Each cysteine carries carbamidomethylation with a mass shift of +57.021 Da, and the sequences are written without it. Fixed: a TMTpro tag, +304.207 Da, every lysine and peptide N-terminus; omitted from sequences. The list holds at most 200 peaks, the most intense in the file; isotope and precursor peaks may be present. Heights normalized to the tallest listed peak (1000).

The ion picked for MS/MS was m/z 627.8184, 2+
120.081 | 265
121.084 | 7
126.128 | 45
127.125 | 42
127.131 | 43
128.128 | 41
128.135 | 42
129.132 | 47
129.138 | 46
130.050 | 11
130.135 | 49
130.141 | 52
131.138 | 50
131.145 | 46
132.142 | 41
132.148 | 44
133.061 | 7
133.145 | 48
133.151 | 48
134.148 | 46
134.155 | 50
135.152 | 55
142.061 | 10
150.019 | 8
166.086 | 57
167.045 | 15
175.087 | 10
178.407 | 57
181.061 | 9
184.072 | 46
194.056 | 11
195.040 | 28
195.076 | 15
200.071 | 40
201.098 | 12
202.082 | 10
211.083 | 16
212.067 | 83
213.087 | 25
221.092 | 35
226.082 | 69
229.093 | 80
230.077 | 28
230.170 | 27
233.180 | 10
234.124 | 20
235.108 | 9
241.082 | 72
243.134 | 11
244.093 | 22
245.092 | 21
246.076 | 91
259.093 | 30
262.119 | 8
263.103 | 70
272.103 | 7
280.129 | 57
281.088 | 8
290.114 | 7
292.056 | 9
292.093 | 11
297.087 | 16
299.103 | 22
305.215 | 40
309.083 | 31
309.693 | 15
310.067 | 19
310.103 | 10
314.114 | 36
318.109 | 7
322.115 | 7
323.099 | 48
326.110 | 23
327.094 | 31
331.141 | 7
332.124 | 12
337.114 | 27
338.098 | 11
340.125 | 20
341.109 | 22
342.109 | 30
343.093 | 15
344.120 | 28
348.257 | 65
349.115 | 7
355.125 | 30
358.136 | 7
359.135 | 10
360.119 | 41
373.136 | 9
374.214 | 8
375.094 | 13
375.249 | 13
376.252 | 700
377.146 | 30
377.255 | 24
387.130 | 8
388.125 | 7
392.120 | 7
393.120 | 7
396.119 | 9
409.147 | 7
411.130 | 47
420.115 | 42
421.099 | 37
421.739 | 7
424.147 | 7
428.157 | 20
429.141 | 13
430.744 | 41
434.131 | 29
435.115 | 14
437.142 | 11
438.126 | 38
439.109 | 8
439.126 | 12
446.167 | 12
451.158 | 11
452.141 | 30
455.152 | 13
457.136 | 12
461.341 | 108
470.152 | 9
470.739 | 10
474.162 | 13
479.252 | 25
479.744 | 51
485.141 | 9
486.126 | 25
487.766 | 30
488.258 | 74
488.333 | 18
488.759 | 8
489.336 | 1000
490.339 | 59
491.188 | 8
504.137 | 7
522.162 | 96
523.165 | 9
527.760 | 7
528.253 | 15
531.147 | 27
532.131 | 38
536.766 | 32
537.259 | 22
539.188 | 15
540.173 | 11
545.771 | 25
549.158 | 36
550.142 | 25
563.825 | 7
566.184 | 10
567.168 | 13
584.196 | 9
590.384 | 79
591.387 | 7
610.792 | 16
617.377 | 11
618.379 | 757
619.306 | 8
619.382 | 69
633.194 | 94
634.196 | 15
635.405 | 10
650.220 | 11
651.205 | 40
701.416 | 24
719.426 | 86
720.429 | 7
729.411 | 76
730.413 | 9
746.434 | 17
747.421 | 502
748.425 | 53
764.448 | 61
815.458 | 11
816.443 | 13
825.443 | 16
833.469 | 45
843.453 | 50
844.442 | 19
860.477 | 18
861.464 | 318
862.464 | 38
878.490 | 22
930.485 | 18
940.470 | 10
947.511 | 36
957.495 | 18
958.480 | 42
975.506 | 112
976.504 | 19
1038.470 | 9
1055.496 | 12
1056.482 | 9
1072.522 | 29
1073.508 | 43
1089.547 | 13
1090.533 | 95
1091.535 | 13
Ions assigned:
- 166.086: y(1)
- 280.129: y(2)
- 376.252: b(1)
- 489.336: b(2)
- 618.379: b(3)
- 747.421: b(4)
- 861.464: b(5)
- 975.506: b(6)
- 1089.547: b(7)
- 262.119: y(2)-H2O
- 263.103: y(2)-NH3
- 377.146: y(3)-NH3
- 491.188: y(4)-NH3
- 729.411: b(4)-H2O
- 843.453: b(5)-H2O
- 844.442: b(5)-NH3
- 957.495: b(6)-H2O
- 958.480: b(6)-NH3
- 1072.522: b(7)-NH3
- 348.257: a(1)
- 461.341: a(2)
- 590.384: a(3)
- 719.426: a(4)
- 833.469: a(5)
- 947.511: a(6)
- 619.306: parent-NH3^2+
- 201.098: int NN-CO
- 226.082: int EN-H2O
- 229.093: int NN
- 241.082: int EE-H2O
- 243.134: int LE
- 244.093: int EN
- 259.093: int EE
- 340.125: int ENN-H2O
- 355.125: int EEN-H2O
- 358.136: int ENN
- 373.136: int EEN
- 120.081: immonium F
- 305.215: whole tag
- 126.128: reporter
- 127.125: reporter
- 127.131: reporter
- 128.128: reporter
- 128.135: reporter
- 129.132: reporter
- 129.138: reporter
- 130.135: reporter
- 130.141: reporter
- 131.138: reporter
- 131.145: reporter
- 132.142: reporter
- 132.148: reporter
- 133.145: reporter
- 133.151: reporter
- 134.148: reporter
- 134.155: reporter
- 135.152: reporter
- 121.084: immonium F isotope
- 377.255: b(1) isotope
- 490.339: b(2) isotope
- 591.387: a(3) isotope
- 619.382: b(3) isotope
- 720.429: a(4) isotope
- 730.413: b(4)-H2O isotope
- 748.425: b(4) isotope
- 862.464: b(5) isotope
- 976.504: b(6) isotope
Proposed sequence: ALEENNNF
Confidence: 50%
Other candidates: AIEENNNF, probability 50%
The I/L forms fit the peaks equally well.

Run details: The sample is from Homo sapiens. Conditions of this sample: strain: HCT116; material: cell lysate; extract: soluble fraction after 48-58 °C heat gradient; multiplexed treatments: water control, O-acetyl-ADP-ribose, ADP-ribose, nicotinamide, NAD, AMP (1 mM each). The digestion used trypsin. Measured on Orbitrap Fusion Lumos (HCD).